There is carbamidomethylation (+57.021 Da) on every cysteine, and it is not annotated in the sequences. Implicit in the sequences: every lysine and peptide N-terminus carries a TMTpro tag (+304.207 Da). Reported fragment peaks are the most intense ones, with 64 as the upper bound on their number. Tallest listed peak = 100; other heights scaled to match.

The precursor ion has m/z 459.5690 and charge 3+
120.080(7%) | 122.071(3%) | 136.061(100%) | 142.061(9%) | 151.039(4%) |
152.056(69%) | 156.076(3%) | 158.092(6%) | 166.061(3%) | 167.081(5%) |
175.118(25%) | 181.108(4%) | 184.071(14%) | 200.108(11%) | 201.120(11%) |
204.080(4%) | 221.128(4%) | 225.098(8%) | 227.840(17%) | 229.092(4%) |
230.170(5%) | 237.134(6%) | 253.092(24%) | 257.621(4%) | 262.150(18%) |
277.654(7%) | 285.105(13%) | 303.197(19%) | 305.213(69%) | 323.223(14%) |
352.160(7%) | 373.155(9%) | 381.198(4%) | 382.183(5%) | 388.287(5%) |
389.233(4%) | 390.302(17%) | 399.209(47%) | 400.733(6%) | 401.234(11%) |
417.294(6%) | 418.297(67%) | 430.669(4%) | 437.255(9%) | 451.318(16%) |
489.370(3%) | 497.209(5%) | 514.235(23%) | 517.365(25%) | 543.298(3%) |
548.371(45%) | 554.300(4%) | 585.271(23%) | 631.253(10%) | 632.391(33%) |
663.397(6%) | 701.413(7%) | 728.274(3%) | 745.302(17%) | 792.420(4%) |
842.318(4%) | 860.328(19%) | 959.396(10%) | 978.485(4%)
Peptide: LVDCADHSR
Confidence: 99%
Modifications: only the fixed ones; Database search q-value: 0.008
What each peak is:
120.080(7%) (none) | 122.071(3%) (none) | 136.061(100%) (none) | 142.061(9%) (none) | 151.039(4%) (none) |
152.056(69%) (none) | 156.076(3%) (none) | 158.092(6%) (y1-NH3) | 166.061(3%) (none) | 167.081(5%) (none) |
175.118(25%) (y1) | 181.108(4%) (none) | 184.071(14%) (none) | 200.108(11%) (y3^2) | 201.120(11%) (none) |
204.080(4%) (none) | 221.128(4%) (none) | 225.098(8%) (internal HS) | 227.840(17%) (none) | 229.092(4%) (none) |
230.170(5%) (none) | 237.134(6%) (none) | 253.092(24%) (internal DH) | 257.621(4%) (y4^2) | 262.150(18%) (y2) |
277.654(7%) (none) | 285.105(13%) (none) | 303.197(19%) (none) | 305.213(69%) (cleaved tag) | 323.223(14%) (none) |
352.160(7%) (none) | 373.155(9%) (y6^2) | 381.198(4%) (y3-H2O) | 382.183(5%) (y3-NH3) | 388.287(5%) (none) |
389.233(4%) (none) | 390.302(17%) (a1) | 399.209(47%) (y3) | 400.733(6%) (none) | 401.234(11%) (none) |
417.294(6%) (none) | 418.297(67%) (b1) | 430.669(4%) (y7^2) | 437.255(9%) (none) | 451.318(16%) (none) |
489.370(3%) (a2) | 497.209(5%) (y4-NH3) | 514.235(23%) (y4) | 517.365(25%) (b2) | 543.298(3%) (none) |
548.371(45%) (none) | 554.300(4%) (none) | 585.271(23%) (y5) | 631.253(10%) (none) | 632.391(33%) (b3) |
663.397(6%) (none) | 701.413(7%) (none) | 728.274(3%) (y6-NH3) | 745.302(17%) (y6) | 792.420(4%) (b4) |
842.318(4%) (y7-H2O) | 860.328(19%) (y7) | 959.396(10%) (y8) | 978.485(4%) (b6)

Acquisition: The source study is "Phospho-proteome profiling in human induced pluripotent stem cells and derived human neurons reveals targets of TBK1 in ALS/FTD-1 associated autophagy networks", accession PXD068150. Species: Homo sapiens. Experimental condition: method: TMTpro 18-plex, Orbitrap HCD MS2. Protein digestion was performed with trypsin. How were the ions fragmented? By HCD.